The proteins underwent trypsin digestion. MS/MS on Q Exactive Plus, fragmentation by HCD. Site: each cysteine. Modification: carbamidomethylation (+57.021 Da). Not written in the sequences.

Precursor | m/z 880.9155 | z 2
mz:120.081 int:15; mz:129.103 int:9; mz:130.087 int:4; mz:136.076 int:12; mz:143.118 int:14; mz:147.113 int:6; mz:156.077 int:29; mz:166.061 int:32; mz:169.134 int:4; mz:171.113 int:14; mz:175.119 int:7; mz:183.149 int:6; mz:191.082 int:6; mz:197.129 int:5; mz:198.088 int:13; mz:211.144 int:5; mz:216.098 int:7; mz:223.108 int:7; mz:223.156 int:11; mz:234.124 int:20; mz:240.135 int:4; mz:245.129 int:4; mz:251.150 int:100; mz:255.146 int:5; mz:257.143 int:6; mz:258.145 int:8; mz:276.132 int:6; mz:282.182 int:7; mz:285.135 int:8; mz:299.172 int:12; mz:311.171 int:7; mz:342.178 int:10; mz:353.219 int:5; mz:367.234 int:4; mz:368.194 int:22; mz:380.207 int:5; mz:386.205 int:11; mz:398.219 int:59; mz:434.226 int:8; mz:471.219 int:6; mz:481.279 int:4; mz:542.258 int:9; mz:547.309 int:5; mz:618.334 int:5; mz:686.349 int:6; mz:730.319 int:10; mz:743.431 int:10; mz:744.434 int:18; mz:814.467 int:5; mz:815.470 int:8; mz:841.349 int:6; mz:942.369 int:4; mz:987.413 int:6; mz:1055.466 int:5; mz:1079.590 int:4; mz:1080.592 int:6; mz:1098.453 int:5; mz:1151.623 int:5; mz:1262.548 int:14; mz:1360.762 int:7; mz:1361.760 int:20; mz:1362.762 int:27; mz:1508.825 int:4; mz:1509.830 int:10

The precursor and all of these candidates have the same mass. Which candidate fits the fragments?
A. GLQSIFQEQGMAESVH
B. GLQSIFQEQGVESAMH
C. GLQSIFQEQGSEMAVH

Option A. Matches (b and y ions) = 11 for A, 7 for B and 8 for C.

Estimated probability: 99%
Peak annotations: y(1) at 156.08 | y(2) at 255.15 | y(3) at 342.18 | y(4) at 471.22 | y(5) at 542.26 | y(7) at 730.32 | y(9) at 987.41 | y(11) at 1262.55 | b(2) at 171.11 | b(3) at 299.17 | b(4) at 386.21 | y(8)-NH3 at 841.35 | y(10)-NH3 at 1098.45 | b(4)-H2O at 368.19 | b(5)-H2O at 481.28 | a(2) at 143.12 | imm. F at 120.08